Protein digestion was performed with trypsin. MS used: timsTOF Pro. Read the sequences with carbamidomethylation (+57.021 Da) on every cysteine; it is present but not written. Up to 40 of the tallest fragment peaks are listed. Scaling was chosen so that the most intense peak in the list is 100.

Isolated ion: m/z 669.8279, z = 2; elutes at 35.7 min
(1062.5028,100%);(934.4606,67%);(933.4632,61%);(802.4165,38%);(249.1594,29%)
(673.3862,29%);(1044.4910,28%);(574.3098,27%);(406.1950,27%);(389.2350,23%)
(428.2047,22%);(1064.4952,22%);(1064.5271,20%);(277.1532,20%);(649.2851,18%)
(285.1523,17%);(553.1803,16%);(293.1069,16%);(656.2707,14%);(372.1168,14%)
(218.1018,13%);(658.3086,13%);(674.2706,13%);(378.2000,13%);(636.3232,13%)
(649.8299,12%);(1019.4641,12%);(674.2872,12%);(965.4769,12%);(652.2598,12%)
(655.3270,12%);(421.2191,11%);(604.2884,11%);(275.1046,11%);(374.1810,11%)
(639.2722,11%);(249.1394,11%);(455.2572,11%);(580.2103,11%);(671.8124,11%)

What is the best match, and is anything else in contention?
IYEMEVNALEK
How sure: very strong, 99%
Close rivals: none in contention

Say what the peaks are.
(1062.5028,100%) [y9+];(934.4606,67%) [y8+ isotope];(933.4632,61%) [y8+];(802.4165,38%) [y7+];(249.1594,29%) [a2+]
(673.3862,29%) [y6+];(1044.4910,28%) [y9-H2O+];(574.3098,27%) [y5+];(406.1950,27%) [b3+];(389.2350,23%) [y3+]
(428.2047,22%) [?];(1064.4952,22%) [?];(1064.5271,20%) [?];(277.1532,20%) [b2+];(649.2851,18%) [?]
(285.1523,17%) [int. VNA];(553.1803,16%) [?];(293.1069,16%) [?];(656.2707,14%) [?];(372.1168,14%) [?]
(218.1018,13%) [?];(658.3086,13%) [?];(674.2706,13%) [?];(378.2000,13%) [a3+];(636.3232,13%) [?]
(649.8299,12%) [?];(1019.4641,12%) [?];(674.2872,12%) [?];(965.4769,12%) [?];(652.2598,12%) [?]
(655.3270,12%) [?];(421.2191,11%) [?];(604.2884,11%) [y10-H2O++];(275.1046,11%) [?];(374.1810,11%) [?]
(639.2722,11%) [?];(249.1394,11%) [?];(455.2572,11%) [?];(580.2103,11%) [?];(671.8124,11%) [?]

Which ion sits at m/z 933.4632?
m/z 933.4632 represents y8+, namely the last 8 residues (MEVNALEK), charge 1+.

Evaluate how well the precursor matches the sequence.
Theoretical m/z 669.8341; mass error -9.3 ppm.

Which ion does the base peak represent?
The peak at m/z 1062.5028 belongs to y9+, i.e. the last 9 residues (EMEVNALEK), charge 1+.

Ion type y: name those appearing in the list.
y3, y5, y6, y7, y8 and y9.